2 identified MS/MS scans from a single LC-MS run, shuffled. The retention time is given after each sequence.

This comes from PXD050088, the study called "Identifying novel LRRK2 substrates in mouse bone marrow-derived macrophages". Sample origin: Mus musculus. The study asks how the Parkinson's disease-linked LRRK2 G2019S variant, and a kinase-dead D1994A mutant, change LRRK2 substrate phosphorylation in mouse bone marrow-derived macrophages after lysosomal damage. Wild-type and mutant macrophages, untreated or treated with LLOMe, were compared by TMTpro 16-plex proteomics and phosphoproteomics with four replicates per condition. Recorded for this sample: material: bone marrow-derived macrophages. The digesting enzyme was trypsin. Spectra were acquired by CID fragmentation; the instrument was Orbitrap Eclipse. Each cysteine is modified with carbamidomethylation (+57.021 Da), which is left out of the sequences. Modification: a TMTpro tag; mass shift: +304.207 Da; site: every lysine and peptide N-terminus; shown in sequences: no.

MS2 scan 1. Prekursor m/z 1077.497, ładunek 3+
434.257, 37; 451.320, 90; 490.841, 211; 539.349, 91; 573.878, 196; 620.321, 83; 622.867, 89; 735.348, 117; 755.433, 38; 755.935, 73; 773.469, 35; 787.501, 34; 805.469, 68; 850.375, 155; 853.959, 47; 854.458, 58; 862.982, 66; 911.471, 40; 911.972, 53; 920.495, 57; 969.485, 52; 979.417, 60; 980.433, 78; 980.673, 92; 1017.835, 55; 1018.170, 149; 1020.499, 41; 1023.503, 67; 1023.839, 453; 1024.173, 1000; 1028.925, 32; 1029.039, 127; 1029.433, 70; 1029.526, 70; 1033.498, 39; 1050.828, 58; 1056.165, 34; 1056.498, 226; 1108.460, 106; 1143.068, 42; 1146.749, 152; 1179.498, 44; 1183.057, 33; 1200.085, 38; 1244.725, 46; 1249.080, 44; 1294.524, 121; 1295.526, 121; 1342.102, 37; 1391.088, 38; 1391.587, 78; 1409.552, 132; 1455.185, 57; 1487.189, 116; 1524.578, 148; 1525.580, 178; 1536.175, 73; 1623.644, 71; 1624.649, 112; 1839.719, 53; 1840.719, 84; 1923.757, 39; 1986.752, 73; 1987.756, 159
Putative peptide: EADDDEEADDDVSEM[Oxidation]PS[Phospho]PKK (0.99)
Labelled peaks: 451.32 [y1], 980.67 [y3], 490.84 [y3++], 1244.73 [y5], 622.87 [y5++], 853.96 [y9++], 911.47 [y10++], 434.26 [b1], 620.32 [b3], 735.35 [b4], 850.38 [b5], 979.42 [b6], 1108.46 [b7], 1179.50 [b8], 1294.52 [b9], 1409.55 [b10], 1524.58 [b11], 1623.64 [b12], 1839.72 [b14], 1986.75 [b15], 1146.75 [y5-H3PO4], 573.88 [y5-H3PO4++], 755.43 [y8-H3PO4++], 1056.17 [prec-CH4SO+++], 854.46 [y9++ iso1], 911.97 [y10++ iso1], 1295.53 [b9 iso1], 1525.58 [b11 iso1], 1624.65 [b12 iso1], 1840.72 [b14 iso1], 1987.76 [b15 iso1]
tR = 58.8 min

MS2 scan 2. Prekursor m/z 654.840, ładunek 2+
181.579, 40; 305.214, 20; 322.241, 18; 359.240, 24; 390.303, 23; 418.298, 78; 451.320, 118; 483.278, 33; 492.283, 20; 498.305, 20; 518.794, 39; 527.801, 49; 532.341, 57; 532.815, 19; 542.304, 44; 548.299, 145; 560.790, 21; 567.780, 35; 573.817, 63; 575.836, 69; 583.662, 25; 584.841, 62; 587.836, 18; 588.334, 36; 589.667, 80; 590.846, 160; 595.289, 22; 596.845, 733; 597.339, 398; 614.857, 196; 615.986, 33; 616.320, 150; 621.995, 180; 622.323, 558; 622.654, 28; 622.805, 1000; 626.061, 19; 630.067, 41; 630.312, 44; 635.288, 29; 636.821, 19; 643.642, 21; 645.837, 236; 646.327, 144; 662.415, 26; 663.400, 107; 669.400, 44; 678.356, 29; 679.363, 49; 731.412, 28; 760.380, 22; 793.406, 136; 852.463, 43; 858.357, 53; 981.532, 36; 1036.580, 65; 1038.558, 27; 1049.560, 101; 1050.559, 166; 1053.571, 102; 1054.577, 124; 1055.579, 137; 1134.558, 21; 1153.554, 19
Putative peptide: INHGGS[Phospho]LAR (0.99)
Labelled peaks: 359.24 [y3], 418.30 [b1], 532.34 [b2], 669.40 [b3], 1134.56 [b8], 567.78 [b8++], 542.30 [y6-H3PO4], 679.36 [y7-H3PO4], 793.41 [y8-H3PO4], 852.46 [b6-H3PO4], 483.28 [b7-H3PO4++], 1036.58 [b8-H3PO4], 518.79 [b8-H3PO4++], 390.30 [a1], 645.84 [prec-H2O++], 646.33 [prec-NH3++], 305.21 [tag ion]
tR = 30.1 min